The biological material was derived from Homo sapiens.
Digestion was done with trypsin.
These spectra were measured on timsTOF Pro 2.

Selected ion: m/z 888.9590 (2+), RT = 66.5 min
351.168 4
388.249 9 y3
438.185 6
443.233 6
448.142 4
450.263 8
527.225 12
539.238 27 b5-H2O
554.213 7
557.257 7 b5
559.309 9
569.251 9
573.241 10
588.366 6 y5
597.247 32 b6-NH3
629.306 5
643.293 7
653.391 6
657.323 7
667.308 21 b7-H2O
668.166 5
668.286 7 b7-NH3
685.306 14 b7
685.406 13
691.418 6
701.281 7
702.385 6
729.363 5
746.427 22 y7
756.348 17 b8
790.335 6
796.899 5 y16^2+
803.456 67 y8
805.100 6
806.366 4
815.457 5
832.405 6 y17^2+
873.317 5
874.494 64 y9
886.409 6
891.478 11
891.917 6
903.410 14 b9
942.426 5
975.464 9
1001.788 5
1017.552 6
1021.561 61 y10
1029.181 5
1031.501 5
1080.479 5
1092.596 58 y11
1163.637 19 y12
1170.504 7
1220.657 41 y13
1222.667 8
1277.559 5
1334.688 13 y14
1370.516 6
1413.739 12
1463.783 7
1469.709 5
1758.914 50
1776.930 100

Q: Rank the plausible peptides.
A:
1) IAEENGAAFAGGTSLIQK [almost certain]